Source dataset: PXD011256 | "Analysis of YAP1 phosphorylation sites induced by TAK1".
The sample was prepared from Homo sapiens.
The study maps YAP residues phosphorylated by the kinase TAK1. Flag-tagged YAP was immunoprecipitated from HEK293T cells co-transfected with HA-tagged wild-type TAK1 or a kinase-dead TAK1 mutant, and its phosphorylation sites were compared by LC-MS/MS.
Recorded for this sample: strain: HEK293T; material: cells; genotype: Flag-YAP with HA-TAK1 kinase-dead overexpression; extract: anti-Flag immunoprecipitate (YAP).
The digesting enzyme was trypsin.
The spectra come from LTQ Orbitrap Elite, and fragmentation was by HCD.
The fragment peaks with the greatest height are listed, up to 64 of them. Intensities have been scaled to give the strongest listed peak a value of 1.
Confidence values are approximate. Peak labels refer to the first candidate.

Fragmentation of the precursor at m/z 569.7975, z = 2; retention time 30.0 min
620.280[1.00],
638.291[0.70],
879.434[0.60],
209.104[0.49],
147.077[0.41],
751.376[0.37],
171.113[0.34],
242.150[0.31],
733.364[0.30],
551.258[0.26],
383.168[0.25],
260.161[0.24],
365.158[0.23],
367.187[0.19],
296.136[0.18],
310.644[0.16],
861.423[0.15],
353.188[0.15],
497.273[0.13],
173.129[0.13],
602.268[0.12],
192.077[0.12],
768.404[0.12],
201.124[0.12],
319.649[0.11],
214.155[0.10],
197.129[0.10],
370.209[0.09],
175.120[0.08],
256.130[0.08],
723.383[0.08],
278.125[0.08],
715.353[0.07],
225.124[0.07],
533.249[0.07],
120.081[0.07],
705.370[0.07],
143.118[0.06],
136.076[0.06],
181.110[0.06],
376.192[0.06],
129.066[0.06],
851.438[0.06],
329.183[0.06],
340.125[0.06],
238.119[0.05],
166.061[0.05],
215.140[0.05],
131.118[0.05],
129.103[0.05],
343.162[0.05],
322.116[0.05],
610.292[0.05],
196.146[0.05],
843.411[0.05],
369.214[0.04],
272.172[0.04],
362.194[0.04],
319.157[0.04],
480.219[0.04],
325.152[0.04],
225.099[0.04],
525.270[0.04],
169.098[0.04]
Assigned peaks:
ion	m/z
y(2)-H2O	129.066
internal LG-CO	143.118
y(2)	147.077
internal PA	169.098
internal LG	171.113
internal SL-CO	173.129
a(2)	181.110
internal SL	201.124
b(2)	209.104
internal HS	225.099
internal SPA-H2O	238.119
y(3)-H2O	242.150
internal SPA	256.130
y(3)	260.161
b(3)-H2O	278.125
b(3)	296.136
b(7)-H2O++	310.644
b(7)++	319.649
internal SLQ	329.183
internal SSPA	343.162
b(4)-H2O	365.158
b(8)-H2O++	367.187
internal PASL	369.214
y(4)-H2O	370.209
b(8)++	376.192
b(4)	383.168
b(5)	480.219
internal PASLQ	497.273
b(11)++	525.270
b(6)-H2O	533.249
b(6)	551.258
a(7)	610.292
b(7)-H2O	620.280
b(7)	638.291
a(8)	723.383
b(8)-H2O	733.364
b(8)	751.376
a(9)	851.438
b(9)-H2O	861.423
b(9)	879.434
Peptide call: AHSSPASLQLGA
Certainty: 99%
Runners-up: none close
Modifications: none
Formula: C48H79N15O17
Matched intensity: 82%
Protein: Transcriptional coactivator YAP1 (YAP1, P46937)
Protein positions: 125-136
Organism: Homo sapiens
Measured neutral mass: 1137.580 Da
Cleavage: one end was not made by the enzyme
Order taken from the database: A1-H2